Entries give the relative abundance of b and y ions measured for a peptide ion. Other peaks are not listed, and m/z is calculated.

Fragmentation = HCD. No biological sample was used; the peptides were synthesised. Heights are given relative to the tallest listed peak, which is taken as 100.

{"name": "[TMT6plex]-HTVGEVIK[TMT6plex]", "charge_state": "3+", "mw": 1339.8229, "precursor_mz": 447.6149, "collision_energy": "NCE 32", "peakList": [
  {"mz": 184.118, "height": 2, "assignment": "b1++"},
  {"mz": 234.642, "height": 13, "assignment": "b2++"},
  {"mz": 245.184, "height": 6, "assignment": "y2++"},
  {"mz": 284.176, "height": 5, "assignment": "b3++"},
  {"mz": 312.687, "height": 17, "assignment": "b4++"},
  {"mz": 367.229, "height": 17, "assignment": "b1"},
  {"mz": 376.276, "height": 98, "assignment": "y1"},
  {"mz": 377.208, "height": 52, "assignment": "b5++"},
  {"mz": 426.742, "height": 7, "assignment": "b6++"},
  {"mz": 468.277, "height": 28, "assignment": "b2"},
  {"mz": 489.360, "height": 100, "assignment": "y2"},
  {"mz": 567.345, "height": 16, "assignment": "b3"},
  {"mz": 588.428, "height": 23, "assignment": "y3"},
  {"mz": 624.367, "height": 16, "assignment": "b4"},
  {"mz": 717.471, "height": 5, "assignment": "y4"},
  {"mz": 753.409, "height": 51, "assignment": "b5"},
  {"mz": 774.492, "height": 27, "assignment": "y5"},
  {"mz": 852.478, "height": 12, "assignment": "b6"},
  {"mz": 873.561, "height": 1, "assignment": "y6"}
]}

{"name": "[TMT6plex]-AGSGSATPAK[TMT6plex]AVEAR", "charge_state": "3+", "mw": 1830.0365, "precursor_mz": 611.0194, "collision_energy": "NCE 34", "peakList": [
  {"mz": 175.119, "height": 24, "assignment": "y1"},
  {"mz": 246.156, "height": 100, "assignment": "y2"},
  {"mz": 301.207, "height": 10, "assignment": "b1"},
  {"mz": 358.229, "height": 3, "assignment": "b2"},
  {"mz": 375.199, "height": 2, "assignment": "y3"},
  {"mz": 445.261, "height": 4, "assignment": "b3"},
  {"mz": 451.785, "height": 2, "assignment": "y6++"},
  {"mz": 474.267, "height": 2, "assignment": "y4"},
  {"mz": 502.282, "height": 3, "assignment": "b4"},
  {"mz": 535.830, "height": 28, "assignment": "y8++"},
  {"mz": 545.304, "height": 5, "assignment": "y5"},
  {"mz": 586.353, "height": 7, "assignment": "y9++"},
  {"mz": 589.314, "height": 9, "assignment": "b5"},
  {"mz": 621.872, "height": 3, "assignment": "y10++"},
  {"mz": 643.877, "height": 14, "assignment": "b10++"},
  {"mz": 660.351, "height": 15, "assignment": "b6"},
  {"mz": 679.396, "height": 12, "assignment": "b11++"},
  {"mz": 693.899, "height": 5, "assignment": "y12++"},
  {"mz": 728.930, "height": 12, "assignment": "b12++"},
  {"mz": 737.415, "height": 3, "assignment": "y13++"},
  {"mz": 761.399, "height": 13, "assignment": "b7"},
  {"mz": 765.925, "height": 14, "assignment": "y14++"},
  {"mz": 793.451, "height": 86, "assignment": "b13++"},
  {"mz": 828.970, "height": 13, "assignment": "b14++"},
  {"mz": 1070.652, "height": 5, "assignment": "y8"}
]}

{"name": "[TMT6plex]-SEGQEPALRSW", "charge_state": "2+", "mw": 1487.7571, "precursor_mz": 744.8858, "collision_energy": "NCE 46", "peakList": [
  {"mz": 205.097, "height": 14, "assignment": "y1"},
  {"mz": 292.129, "height": 18, "assignment": "y2"},
  {"mz": 317.202, "height": 29, "assignment": "b1"},
  {"mz": 446.245, "height": 38, "assignment": "b2"},
  {"mz": 448.230, "height": 9, "assignment": "y3"},
  {"mz": 503.266, "height": 40, "assignment": "b3"},
  {"mz": 561.314, "height": 5, "assignment": "y4"},
  {"mz": 599.325, "height": 4, "assignment": "b9++"},
  {"mz": 631.325, "height": 88, "assignment": "b4"},
  {"mz": 642.841, "height": 2, "assignment": "b10++"},
  {"mz": 729.404, "height": 57, "assignment": "y6"},
  {"mz": 760.367, "height": 100, "assignment": "b5"},
  {"mz": 857.420, "height": 28, "assignment": "b6"},
  {"mz": 858.447, "height": 10, "assignment": "y7"},
  {"mz": 928.457, "height": 20, "assignment": "b7"},
  {"mz": 986.505, "height": 6, "assignment": "y8"},
  {"mz": 1041.541, "height": 4, "assignment": "b8"},
  {"mz": 1043.527, "height": 14, "assignment": "y9"},
  {"mz": 1172.569, "height": 4, "assignment": "y10"}
]}

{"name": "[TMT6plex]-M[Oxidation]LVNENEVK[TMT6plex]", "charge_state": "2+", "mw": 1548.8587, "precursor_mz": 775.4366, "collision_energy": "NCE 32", "peakList": [
  {"mz": 376.276, "height": 100, "assignment": "y1"},
  {"mz": 377.206, "height": 46, "assignment": "b1"},
  {"mz": 475.344, "height": 54, "assignment": "y2"},
  {"mz": 490.290, "height": 33, "assignment": "b2"},
  {"mz": 589.358, "height": 38, "assignment": "b3"},
  {"mz": 604.387, "height": 18, "assignment": "y3"},
  {"mz": 703.401, "height": 12, "assignment": "b4"},
  {"mz": 718.430, "height": 47, "assignment": "y4"},
  {"mz": 832.444, "height": 15, "assignment": "b5"},
  {"mz": 847.472, "height": 24, "assignment": "y5"},
  {"mz": 946.487, "height": 7, "assignment": "b6"},
  {"mz": 961.515, "height": 91, "assignment": "y6"},
  {"mz": 1060.584, "height": 49, "assignment": "y7"},
  {"mz": 1075.529, "height": 19, "assignment": "b7"},
  {"mz": 1173.668, "height": 49, "assignment": "y8"}
]}

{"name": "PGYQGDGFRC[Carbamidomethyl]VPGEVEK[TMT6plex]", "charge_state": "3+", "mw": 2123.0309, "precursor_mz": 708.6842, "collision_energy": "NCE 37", "peakList": [
  {"mz": 155.081, "height": 96, "assignment": "b2"},
  {"mz": 318.145, "height": 39, "assignment": "b3"},
  {"mz": 376.276, "height": 63, "assignment": "y1"},
  {"mz": 444.255, "height": 19, "assignment": "y6++"},
  {"mz": 446.203, "height": 17, "assignment": "b4"},
  {"mz": 489.725, "height": 6, "assignment": "b9++"},
  {"mz": 505.318, "height": 58, "assignment": "y2"},
  {"mz": 569.740, "height": 19, "assignment": "b10++"},
  {"mz": 604.387, "height": 41, "assignment": "y3"},
  {"mz": 618.252, "height": 9, "assignment": "b6"},
  {"mz": 619.275, "height": 9, "assignment": "b11++"},
  {"mz": 651.856, "height": 6, "assignment": "y9++"},
  {"mz": 725.390, "height": 4, "assignment": "y10++"},
  {"mz": 733.429, "height": 9, "assignment": "y4"},
  {"mz": 753.900, "height": 100, "assignment": "y11++"},
  {"mz": 760.833, "height": 4, "assignment": "b14++"},
  {"mz": 790.451, "height": 32, "assignment": "y5"},
  {"mz": 811.414, "height": 19, "assignment": "y12++"},
  {"mz": 839.925, "height": 76, "assignment": "y13++"},
  {"mz": 887.504, "height": 91, "assignment": "y6"},
  {"mz": 903.954, "height": 36, "assignment": "y14++"},
  {"mz": 985.486, "height": 24, "assignment": "y15++"},
  {"mz": 1013.996, "height": 54, "assignment": "y16++"},
  {"mz": 1138.474, "height": 3, "assignment": "b10"},
  {"mz": 1146.603, "height": 3, "assignment": "y8"},
  {"mz": 1237.542, "height": 5, "assignment": "b11"}
]}

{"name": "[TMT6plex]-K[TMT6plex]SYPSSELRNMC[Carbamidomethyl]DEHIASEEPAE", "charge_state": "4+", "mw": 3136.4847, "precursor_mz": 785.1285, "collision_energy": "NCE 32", "peakList": [
  {"mz": 148.060, "height": 9, "assignment": "y1"},
  {"mz": 219.098, "height": 19, "assignment": "y2"},
  {"mz": 316.150, "height": 93, "assignment": "y3"},
  {"mz": 419.265, "height": 9, "assignment": "b3++"},
  {"mz": 619.345, "height": 16, "assignment": "b7++"},
  {"mz": 676.341, "height": 19, "assignment": "b13+++"},
  {"mz": 719.355, "height": 30, "assignment": "b14+++"},
  {"mz": 765.042, "height": 100, "assignment": "b15+++"},
  {"mz": 802.736, "height": 35, "assignment": "b16+++"},
  {"mz": 826.415, "height": 42, "assignment": "b17+++"},
  {"mz": 855.426, "height": 9, "assignment": "b18+++"},
  {"mz": 898.440, "height": 12, "assignment": "b19+++"},
  {"mz": 941.455, "height": 49, "assignment": "b20+++"},
  {"mz": 1014.008, "height": 14, "assignment": "b13++"},
  {"mz": 1078.529, "height": 21, "assignment": "b14++"},
  {"mz": 1147.059, "height": 7, "assignment": "b15++"},
  {"mz": 1237.683, "height": 5, "assignment": "b7"}
]}

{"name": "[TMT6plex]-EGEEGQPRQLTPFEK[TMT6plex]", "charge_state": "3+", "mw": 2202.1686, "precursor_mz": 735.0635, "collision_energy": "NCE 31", "peakList": [
  {"mz": 376.276, "height": 50, "assignment": "y1"},
  {"mz": 749.440, "height": 100, "assignment": "y4"},
  {"mz": 765.435, "height": 100, "assignment": "y11++"},
  {"mz": 859.399, "height": 100, "assignment": "b6"},
  {"mz": 922.989, "height": 50, "assignment": "y14++"}
]}

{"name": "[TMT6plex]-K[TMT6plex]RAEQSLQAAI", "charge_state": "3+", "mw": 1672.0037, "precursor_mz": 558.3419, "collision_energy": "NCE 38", "peakList": [
  {"mz": 132.102, "height": 29, "assignment": "y1"},
  {"mz": 203.139, "height": 19, "assignment": "y2"},
  {"mz": 274.176, "height": 1, "assignment": "y3"},
  {"mz": 472.308, "height": 6, "assignment": "b4++"},
  {"mz": 536.337, "height": 4, "assignment": "b5++"},
  {"mz": 579.853, "height": 31, "assignment": "b6++"},
  {"mz": 636.395, "height": 54, "assignment": "b7++"},
  {"mz": 700.425, "height": 100, "assignment": "b8++"},
  {"mz": 735.943, "height": 34, "assignment": "b9++"},
  {"mz": 771.462, "height": 8, "assignment": "b10++"},
  {"mz": 1271.784, "height": 1, "assignment": "b7"}
]}

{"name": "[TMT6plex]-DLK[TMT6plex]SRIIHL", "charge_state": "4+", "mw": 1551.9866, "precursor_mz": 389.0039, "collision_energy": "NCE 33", "peakList": [
  {"mz": 132.102, "height": 37, "assignment": "y1"},
  {"mz": 269.161, "height": 13, "assignment": "y2"},
  {"mz": 345.197, "height": 28, "assignment": "b1"},
  {"mz": 353.562, "height": 95, "assignment": "b5+++"},
  {"mz": 365.911, "height": 1, "assignment": "y7+++"},
  {"mz": 391.257, "height": 51, "assignment": "b6+++"},
  {"mz": 403.606, "height": 7, "assignment": "y8+++"},
  {"mz": 408.273, "height": 18, "assignment": "b3++"},
  {"mz": 428.952, "height": 85, "assignment": "b7+++"},
  {"mz": 451.789, "height": 7, "assignment": "b4++"},
  {"mz": 458.281, "height": 3, "assignment": "b2"},
  {"mz": 474.638, "height": 100, "assignment": "b8+++"},
  {"mz": 495.329, "height": 3, "assignment": "y4"},
  {"mz": 529.840, "height": 8, "assignment": "b5++"},
  {"mz": 548.364, "height": 1, "assignment": "y7++"},
  {"mz": 586.382, "height": 7, "assignment": "b6++"},
  {"mz": 642.924, "height": 15, "assignment": "b7++"}
]}

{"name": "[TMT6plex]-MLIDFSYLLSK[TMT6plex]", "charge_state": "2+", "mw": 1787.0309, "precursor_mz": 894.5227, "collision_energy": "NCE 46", "peakList": [
  {"mz": 361.211, "height": 100, "assignment": "b1"},
  {"mz": 376.276, "height": 20, "assignment": "y1"},
  {"mz": 463.308, "height": 24, "assignment": "y2"},
  {"mz": 474.295, "height": 58, "assignment": "b2"},
  {"mz": 576.392, "height": 13, "assignment": "y3"},
  {"mz": 587.379, "height": 19, "assignment": "b3"},
  {"mz": 689.476, "height": 7, "assignment": "y4"},
  {"mz": 702.406, "height": 62, "assignment": "b4"},
  {"mz": 849.474, "height": 13, "assignment": "b5"},
  {"mz": 852.539, "height": 3, "assignment": "y5"},
  {"mz": 936.506, "height": 14, "assignment": "b6"},
  {"mz": 939.571, "height": 1, "assignment": "y6"},
  {"mz": 1086.640, "height": 2, "assignment": "y7"},
  {"mz": 1099.570, "height": 3, "assignment": "b7"},
  {"mz": 1212.654, "height": 1, "assignment": "b8"}
]}

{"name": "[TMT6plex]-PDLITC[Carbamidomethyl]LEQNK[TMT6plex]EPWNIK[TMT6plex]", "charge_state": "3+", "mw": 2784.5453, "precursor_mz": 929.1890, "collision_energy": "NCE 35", "peakList": [
  {"mz": 376.276, "height": 100, "assignment": "y1"},
  {"mz": 442.250, "height": 58, "assignment": "b2"},
  {"mz": 489.360, "height": 19, "assignment": "y2"},
  {"mz": 555.334, "height": 24, "assignment": "b3"},
  {"mz": 603.403, "height": 15, "assignment": "y3"},
  {"mz": 668.418, "height": 21, "assignment": "b4"},
  {"mz": 686.921, "height": 8, "assignment": "y7++"},
  {"mz": 743.943, "height": 7, "assignment": "y8++"},
  {"mz": 769.466, "height": 11, "assignment": "b5"},
  {"mz": 789.482, "height": 6, "assignment": "y4"},
  {"mz": 807.972, "height": 10, "assignment": "y9++"},
  {"mz": 872.493, "height": 17, "assignment": "y10++"},
  {"mz": 885.995, "height": 16, "assignment": "b11++"},
  {"mz": 886.535, "height": 84, "assignment": "y5"},
  {"mz": 950.516, "height": 48, "assignment": "b12++"},
  {"mz": 1009.051, "height": 6, "assignment": "y12++"},
  {"mz": 1015.577, "height": 14, "assignment": "y6"},
  {"mz": 1042.580, "height": 10, "assignment": "b7"},
  {"mz": 1059.575, "height": 13, "assignment": "y13++"},
  {"mz": 1092.082, "height": 6, "assignment": "b14++"},
  {"mz": 1116.117, "height": 9, "assignment": "y14++"},
  {"mz": 1149.104, "height": 15, "assignment": "b15++"},
  {"mz": 1171.623, "height": 12, "assignment": "b8"},
  {"mz": 1172.659, "height": 22, "assignment": "y15++"},
  {"mz": 1205.646, "height": 6, "assignment": "b16++"},
  {"mz": 1299.682, "height": 6, "assignment": "b9"},
  {"mz": 1486.878, "height": 6, "assignment": "y8"}
]}

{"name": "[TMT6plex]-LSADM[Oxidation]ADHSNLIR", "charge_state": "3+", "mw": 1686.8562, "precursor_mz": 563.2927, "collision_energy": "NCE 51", "peakList": [
  {"mz": 175.119, "height": 68, "assignment": "y1"},
  {"mz": 288.203, "height": 9, "assignment": "y2"},
  {"mz": 343.254, "height": 40, "assignment": "b1"},
  {"mz": 370.214, "height": 3, "assignment": "y6++"},
  {"mz": 401.287, "height": 9, "assignment": "y3"},
  {"mz": 430.286, "height": 40, "assignment": "b2"},
  {"mz": 501.323, "height": 29, "assignment": "b3"},
  {"mz": 515.330, "height": 16, "assignment": "y4"},
  {"mz": 602.362, "height": 43, "assignment": "y5"},
  {"mz": 616.350, "height": 100, "assignment": "b4"},
  {"mz": 739.421, "height": 18, "assignment": "y6"},
  {"mz": 854.448, "height": 3, "assignment": "y7"}
]}